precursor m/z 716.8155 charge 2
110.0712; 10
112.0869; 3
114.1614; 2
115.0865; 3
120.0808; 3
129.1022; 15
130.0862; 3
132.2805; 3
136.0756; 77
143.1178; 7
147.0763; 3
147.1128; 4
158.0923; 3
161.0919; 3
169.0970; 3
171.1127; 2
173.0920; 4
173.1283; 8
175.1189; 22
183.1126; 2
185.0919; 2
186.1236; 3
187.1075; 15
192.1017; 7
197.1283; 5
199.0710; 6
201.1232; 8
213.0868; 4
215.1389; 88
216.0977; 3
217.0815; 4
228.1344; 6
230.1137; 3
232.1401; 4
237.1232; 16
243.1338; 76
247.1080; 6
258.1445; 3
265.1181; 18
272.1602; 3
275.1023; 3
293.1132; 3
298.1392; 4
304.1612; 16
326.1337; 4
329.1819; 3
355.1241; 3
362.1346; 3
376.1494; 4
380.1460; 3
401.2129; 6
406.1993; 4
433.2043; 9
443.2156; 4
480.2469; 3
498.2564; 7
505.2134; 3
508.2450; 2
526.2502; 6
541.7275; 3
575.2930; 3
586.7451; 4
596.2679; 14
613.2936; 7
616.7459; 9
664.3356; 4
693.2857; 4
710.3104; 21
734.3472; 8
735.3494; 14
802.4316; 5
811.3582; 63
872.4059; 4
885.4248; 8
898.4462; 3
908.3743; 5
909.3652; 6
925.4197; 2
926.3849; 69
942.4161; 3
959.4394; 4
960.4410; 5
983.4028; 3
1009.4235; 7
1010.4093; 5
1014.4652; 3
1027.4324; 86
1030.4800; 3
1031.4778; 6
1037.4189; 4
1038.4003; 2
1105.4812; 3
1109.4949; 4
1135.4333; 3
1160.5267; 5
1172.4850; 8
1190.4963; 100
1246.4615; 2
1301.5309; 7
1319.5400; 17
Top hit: LEYTDTNYEER, very strong
Mods: none; Explained intensity: 72%; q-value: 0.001; Precursor neutral mass: 1431.616 Da; Residues whose order the peaks leave open: none
Fragment matches:
imm R-NH3 112.0869
imm Y 136.0756
y1-NH3 158.0923
y1 175.1189
TD-H2O internal 199.0710
a2 215.1389
TN internal 216.0977
TD internal 217.0815
YT-CO internal 237.1232
b2 243.1338
YT-H2O internal 247.1080
YT internal 265.1181
EY-H2O internal 275.1023
EY internal 293.1132
y2 304.1612
YTD-H2O internal 362.1346
YTD internal 380.1460
b3 406.1993
y3 433.2043
y8-H2O++ 505.2134
y9-H2O++ 586.7451
y4 596.2679
y5-NH3 693.2857
y5 710.3104
y6 811.3582
y7-H2O 908.3743
y7-NH3 909.3652
y7 926.3849
b8-NH3 983.4028
y8-H2O 1009.4235
y8-NH3 1010.4093
y8 1027.4324
y9-H2O 1172.4850
y9 1190.4963
y10-H2O 1301.5309
y10 1319.5400

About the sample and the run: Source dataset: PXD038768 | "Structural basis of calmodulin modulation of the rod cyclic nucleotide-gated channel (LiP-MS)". Source species: Bos taurus. Conditions of this sample: material: rod outer segment membranes. The digest was prepared with trypsin. Precursors were fragmented using HCD; instrument: Orbitrap Exploris 480.